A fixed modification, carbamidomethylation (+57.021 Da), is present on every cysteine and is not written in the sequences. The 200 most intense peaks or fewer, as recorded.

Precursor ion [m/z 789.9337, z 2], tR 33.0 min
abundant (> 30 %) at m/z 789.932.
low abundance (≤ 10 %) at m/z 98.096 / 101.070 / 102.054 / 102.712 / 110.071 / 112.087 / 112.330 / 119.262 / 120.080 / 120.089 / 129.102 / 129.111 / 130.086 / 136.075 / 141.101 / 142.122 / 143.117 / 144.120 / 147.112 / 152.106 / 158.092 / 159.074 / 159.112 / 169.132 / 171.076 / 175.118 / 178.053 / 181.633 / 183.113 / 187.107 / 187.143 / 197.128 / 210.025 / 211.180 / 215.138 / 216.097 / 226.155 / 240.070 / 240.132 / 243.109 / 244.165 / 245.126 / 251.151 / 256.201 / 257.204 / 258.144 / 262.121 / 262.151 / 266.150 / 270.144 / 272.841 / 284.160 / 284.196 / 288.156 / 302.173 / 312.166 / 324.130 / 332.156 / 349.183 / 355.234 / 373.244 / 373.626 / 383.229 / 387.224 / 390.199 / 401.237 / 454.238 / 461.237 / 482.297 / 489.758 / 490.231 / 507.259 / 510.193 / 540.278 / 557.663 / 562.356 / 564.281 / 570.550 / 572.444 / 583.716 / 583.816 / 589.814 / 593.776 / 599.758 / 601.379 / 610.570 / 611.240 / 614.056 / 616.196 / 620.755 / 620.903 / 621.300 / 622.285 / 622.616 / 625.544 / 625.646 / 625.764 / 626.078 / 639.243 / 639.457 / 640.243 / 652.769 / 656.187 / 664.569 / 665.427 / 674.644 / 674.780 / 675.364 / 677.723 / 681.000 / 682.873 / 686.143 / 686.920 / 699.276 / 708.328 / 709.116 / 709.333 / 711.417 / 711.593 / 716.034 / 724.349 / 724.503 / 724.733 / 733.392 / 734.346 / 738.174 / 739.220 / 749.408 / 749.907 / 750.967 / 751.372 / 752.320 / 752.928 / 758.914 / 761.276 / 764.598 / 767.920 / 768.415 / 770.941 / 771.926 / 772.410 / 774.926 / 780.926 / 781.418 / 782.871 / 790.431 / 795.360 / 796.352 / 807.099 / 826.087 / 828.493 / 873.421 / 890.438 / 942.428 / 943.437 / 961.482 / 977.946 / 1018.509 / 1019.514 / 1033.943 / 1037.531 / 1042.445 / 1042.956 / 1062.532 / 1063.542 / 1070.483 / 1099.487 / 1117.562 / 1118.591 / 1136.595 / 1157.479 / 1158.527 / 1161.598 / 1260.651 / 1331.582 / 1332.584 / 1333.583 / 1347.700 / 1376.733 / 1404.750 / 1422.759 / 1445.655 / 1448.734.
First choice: LTSVVTARPFGTSSR
Probability: 99%
Alternative assignments: none in contention
Modifications: none | Theoretical neutral mass: 1577.8526 Da | Explained intensity: 64% | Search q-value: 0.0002 | Source protein: LIM domain only 7 (Lmo7, A0AAQ4VMW3) | Residues: 903-917 | Measured neutral mass: 1577.853 Da
Fragment annotation:
175.118 y1
262.151 y2
349.183 y3
507.259 y5
751.372 y7
454.238 y8 2+
489.758 y9 2+
540.278 y10 2+
589.814 y11 2+
682.873 y13 2+
733.392 y14 2+
215.138 b2
302.173 b3
401.237 b4
828.493 b8
1404.750 b14
158.092 y1-NH3
245.126 y2-NH3
332.156 y3-NH3
490.231 y5-NH3
734.346 y7-NH3
890.438 y8-NH3
961.482 y9-NH3
1062.532 y10-NH3
1161.598 y11-NH3
1260.651 y12-NH3
1347.700 y13-NH3
1448.734 y14-NH3
197.128 b2-H2O
284.160 b3-H2O
383.229 b4-H2O
482.297 b5-H2O
187.143 a2
373.244 a4
780.926 prec-H2O 2+
781.418 prec-NH3 2+
789.932 prec 2+
159.112 int. SV-CO
187.107 int. SV
270.144 int. TSV-H2O
288.156 int. TSV
387.224 int. TSVV
112.087 imm. R-NH3
120.080 imm. F
790.431 prec 2+ isotope
1063.542 y10-NH3 isotope

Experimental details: The origin of the sample is Mus musculus. The protease used was trypsin. Spectra from Orbitrap Eclipse, fragmentation method HCD.